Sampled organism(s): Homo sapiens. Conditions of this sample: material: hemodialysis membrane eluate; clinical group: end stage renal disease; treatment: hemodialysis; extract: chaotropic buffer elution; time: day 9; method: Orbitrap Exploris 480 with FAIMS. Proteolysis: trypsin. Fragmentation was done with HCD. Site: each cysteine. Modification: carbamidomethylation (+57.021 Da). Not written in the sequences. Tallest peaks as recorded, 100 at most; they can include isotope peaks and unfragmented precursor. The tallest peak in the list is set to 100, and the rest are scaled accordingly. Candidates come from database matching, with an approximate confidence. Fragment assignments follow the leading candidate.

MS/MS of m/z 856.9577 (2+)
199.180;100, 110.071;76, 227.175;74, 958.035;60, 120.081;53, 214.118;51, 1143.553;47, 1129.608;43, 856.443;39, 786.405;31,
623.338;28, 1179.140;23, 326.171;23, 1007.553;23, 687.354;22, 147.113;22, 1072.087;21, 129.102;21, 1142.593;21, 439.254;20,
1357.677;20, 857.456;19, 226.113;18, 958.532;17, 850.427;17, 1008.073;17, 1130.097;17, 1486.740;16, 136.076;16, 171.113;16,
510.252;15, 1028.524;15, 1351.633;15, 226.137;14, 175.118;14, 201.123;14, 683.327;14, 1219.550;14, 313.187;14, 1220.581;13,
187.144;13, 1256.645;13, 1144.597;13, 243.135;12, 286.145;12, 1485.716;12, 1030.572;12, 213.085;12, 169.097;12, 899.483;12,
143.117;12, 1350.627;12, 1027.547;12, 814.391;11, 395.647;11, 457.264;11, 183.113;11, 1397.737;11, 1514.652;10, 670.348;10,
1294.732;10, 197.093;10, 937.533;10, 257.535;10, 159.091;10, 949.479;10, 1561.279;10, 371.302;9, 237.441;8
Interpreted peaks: 129.102 [y1-H2O], 136.076 [Imm-Y], 147.113 [y1], 199.180 [a2], 201.123 [y2-NH3], 227.175 [b2], 439.254 [b4-H2O], 457.264 [b4], 510.252 [y4], 623.338 [y5], 670.348 [y11-H2O^2], 786.405 [y6], 899.483 [y7], 1028.524 [y8], 1143.553 [y9], 1256.645 [y10], 1357.677 [y11], 1486.740 [y12]
Top candidate: LLETIDQ[Deamidated]LYLEYAK
Chance of being right: 0.98
Other possibilities: none in contention
Theoretical neutral mass: 1711.8920 Da | Mass error: +5.2 ppm | Explained intensity: 34% | Cleavages seen: 10 of 13 | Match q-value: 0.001 | From protein: Alpha-actinin-1 (ACTN1, P12814) | Precursor neutral mass: 1711.901 Da